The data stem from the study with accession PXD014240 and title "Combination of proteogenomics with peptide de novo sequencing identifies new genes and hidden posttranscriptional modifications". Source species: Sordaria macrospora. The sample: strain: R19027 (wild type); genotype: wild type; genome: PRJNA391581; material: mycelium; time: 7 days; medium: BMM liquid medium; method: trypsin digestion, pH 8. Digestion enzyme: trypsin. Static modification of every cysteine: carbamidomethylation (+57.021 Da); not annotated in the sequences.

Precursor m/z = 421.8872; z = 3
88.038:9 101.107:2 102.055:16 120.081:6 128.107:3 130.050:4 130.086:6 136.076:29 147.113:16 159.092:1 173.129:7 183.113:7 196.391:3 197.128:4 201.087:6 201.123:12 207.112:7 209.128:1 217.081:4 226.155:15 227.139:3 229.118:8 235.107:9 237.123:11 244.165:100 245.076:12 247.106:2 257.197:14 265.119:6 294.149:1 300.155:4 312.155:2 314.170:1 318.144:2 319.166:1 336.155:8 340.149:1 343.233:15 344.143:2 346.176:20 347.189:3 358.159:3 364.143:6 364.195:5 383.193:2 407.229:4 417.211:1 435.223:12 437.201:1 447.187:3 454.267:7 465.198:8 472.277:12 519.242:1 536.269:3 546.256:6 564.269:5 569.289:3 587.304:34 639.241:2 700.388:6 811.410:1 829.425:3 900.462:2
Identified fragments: 88.038 immonium D, 101.107 immonium K, 102.055 immonium E, 130.086 y1-17, 136.076 immonium Y, 147.113 y1, 173.129 a2, 183.113 b2-18, 197.128 int VP, 201.087 int AE, 201.123 b2, 207.112 int YA-28, 217.081 int DE-28, 226.155 y2-18, 227.139 y2-17, 229.118 int LD, 235.107 int YA, 237.123 int TY-28, 244.165 y2, 245.076 int DE, 247.106 int TY-18, 265.119 int TY, 314.170 int AEL, 318.144 int TYA-18, 336.155 int TYA, 340.149 int ELD-18, 343.233 y3, 344.143 int DEV, 346.176 b3-18, 358.159 int ELD, 407.229 a4, 417.211 b4-18, 435.223 b4, 454.267 y4-18, 465.198 int TYAE, 472.277 y4, 536.269 a5, 546.256 b5-18, 564.269 b5, 569.289 y5-18, 587.304 y5, 700.388 y6, 811.410 y7-18, 829.425 y7, 900.462 y8
Top candidate: VTYAELDEVPK (confident)
Mass error: +0.3 ppm
Matched intensity: 87%
Protein's organism: Sordaria macrospora
Observed mass: 1262.640 Da